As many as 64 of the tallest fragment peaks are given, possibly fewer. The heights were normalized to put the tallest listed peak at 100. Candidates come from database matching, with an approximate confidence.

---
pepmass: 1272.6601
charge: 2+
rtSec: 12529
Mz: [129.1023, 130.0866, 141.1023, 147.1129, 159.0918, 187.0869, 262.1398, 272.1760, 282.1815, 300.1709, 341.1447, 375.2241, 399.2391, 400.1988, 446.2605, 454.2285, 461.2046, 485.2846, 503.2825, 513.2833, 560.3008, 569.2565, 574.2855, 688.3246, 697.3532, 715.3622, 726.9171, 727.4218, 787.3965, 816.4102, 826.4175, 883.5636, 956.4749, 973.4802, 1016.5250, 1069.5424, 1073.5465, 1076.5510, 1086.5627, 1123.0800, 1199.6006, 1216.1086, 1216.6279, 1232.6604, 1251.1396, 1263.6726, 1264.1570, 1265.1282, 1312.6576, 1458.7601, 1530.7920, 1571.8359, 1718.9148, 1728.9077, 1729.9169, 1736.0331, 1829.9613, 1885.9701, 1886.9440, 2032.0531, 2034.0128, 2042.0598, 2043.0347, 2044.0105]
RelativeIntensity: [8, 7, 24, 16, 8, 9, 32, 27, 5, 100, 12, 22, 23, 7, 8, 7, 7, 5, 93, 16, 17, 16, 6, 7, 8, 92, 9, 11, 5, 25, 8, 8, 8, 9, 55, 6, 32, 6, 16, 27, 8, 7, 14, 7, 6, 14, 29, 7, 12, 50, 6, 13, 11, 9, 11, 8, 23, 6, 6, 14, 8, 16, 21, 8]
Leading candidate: LWVNPSEFLPERFLTPDGAIDK (firm)
Elemental formula: C119H178N28O34 | Intensity explained: 79% | Cleavages seen: 15 of 21 | Source protein: Cytochrome P450 1A1 (CYP1A1, P04798) | Location: 420-441 | Protein's organism: Homo sapiens | Measured neutral mass: 2543.306 Da | Order taken from the database: P5-E7, P10-E11, R12-L14, P16-D17
What each peak is: 129.1023 = y(1)-H2O+ | 130.0866 = y(1)-NH3+ | 147.1129 = y(1)+ | 159.0918 = W immonium | 262.1398 = y(2)+ | 272.1760 = a(2)+ | 300.1709 = b(2)+ | 341.1447 = int(PDGA) | 375.2241 = y(3)+ | 399.2391 = b(3)+ | 400.1988 = int(WVN) | 446.2605 = y(4)+ | 454.2285 = int(PDGAI) | 461.2046 = int(PSEF) | 485.2846 = a(4)+ | 503.2825 = y(5)+ | 513.2833 = b(4)+ | 569.2565 = int(PDGAID) | 574.2855 = int(PSEFL) | 715.3622 = y(7)+ | 816.4102 = y(8)+ | 826.4175 = b(7)+ | 973.4802 = b(8)+ | 1016.5250 = y(18)++ | 1069.5424 = b(9)-NH3+ | 1073.5465 = y(19)++ | 1086.5627 = b(9)+ | 1123.0800 = y(20)++ | 1199.6006 = b(21)++ | 1216.1086 = y(21)++ | 1232.6604 = y(11)+ | 1264.1570 = parent-NH3++ | 1312.6576 = b(11)+ | 1458.7601 = y(13)+ | 1571.8359 = y(14)+ | 1718.9148 = y(15)+ | 1728.9077 = b(14)+ | 1729.9169 = b(14)+ M+1 | 1829.9613 = b(15)+ | 2032.0531 = y(18)+

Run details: Sample from Homo sapiens. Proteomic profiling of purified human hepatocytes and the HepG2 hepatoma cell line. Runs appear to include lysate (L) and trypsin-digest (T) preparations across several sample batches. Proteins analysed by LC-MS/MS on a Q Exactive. Conditions of this sample: method: Q Exactive, LC-MS/MS. Peptides were produced with trypsin as the protease. The method of fragmentation was HCD.